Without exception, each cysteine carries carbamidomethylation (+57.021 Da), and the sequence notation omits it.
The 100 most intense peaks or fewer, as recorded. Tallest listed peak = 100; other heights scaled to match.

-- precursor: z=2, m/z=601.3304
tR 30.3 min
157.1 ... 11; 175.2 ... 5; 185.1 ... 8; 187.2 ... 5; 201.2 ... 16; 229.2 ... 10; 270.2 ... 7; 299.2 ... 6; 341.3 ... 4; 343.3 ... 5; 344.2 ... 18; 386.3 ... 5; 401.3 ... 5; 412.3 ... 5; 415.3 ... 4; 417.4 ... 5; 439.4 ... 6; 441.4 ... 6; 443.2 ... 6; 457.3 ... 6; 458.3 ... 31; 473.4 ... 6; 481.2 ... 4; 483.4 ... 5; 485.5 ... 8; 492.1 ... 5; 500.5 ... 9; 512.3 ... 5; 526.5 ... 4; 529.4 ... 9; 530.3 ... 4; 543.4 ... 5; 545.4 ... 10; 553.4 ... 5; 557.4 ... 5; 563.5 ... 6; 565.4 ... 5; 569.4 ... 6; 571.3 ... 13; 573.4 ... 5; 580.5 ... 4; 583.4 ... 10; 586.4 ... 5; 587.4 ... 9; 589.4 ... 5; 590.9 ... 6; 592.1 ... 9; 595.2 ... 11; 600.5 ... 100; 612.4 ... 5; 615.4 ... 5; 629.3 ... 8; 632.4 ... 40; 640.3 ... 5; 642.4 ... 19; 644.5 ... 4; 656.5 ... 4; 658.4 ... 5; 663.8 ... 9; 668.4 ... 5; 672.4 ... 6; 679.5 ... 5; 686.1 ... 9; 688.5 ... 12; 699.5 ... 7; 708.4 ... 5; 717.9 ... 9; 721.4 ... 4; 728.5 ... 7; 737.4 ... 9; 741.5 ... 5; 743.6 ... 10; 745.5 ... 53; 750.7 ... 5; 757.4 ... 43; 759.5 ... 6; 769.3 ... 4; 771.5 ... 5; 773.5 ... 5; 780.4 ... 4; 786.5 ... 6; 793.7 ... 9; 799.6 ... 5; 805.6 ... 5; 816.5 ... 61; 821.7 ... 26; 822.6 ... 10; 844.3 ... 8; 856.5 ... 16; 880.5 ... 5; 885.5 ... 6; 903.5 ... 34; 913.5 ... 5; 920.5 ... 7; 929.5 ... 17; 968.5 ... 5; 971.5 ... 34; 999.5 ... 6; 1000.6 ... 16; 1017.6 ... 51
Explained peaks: [(157.1, "a(2) or y(1)-H2O"), (175.2, "y(1)"), (185.1, "b(2)"), (299.2, "b(3)"), (386.3, "b(4)"), (417.4, "y(3)"), (439.4, "b(5)-H2O"), (457.3, "b(5)"), (545.4, "y(4)"), (553.4, "b(6)-NH3"), (615.4, "y(5)-NH3"), (632.4, "y(5)"), (640.3, "b(7)-NH3"), (745.5, "y(6)"), (816.5, "y(7)"), (880.5, "b(9)-H2O"), (885.5, "y(8)-H2O"), (903.5, "y(8)"), (1000.6, "y(9)-NH3"), (1017.6, "y(9)")]
Peptide: ALNSALSQIER, probability 99%
Formula: C50H88N16O18; Calculated monoisotopic mass: 1200.6463 Da; Mass error: -0.0 ppm; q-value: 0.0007

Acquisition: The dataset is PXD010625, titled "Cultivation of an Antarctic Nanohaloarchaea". Conditions of this sample: run type: fraction series; organism: Candidatus Nanohaloarchaeum antarcticus with Halorubrum lacusprofundi (enrichment co-culture); material: cells (whole cell protein extract); extract: SDS-PAGE gel slice, in-gel trypsin digest; fraction: gel slice below 52 kDa. Peptides were produced with trypsin as the protease. The data come from Orbitrap Fusion Lumos. The fragment scans are low resolution (about ±0.5 m/z).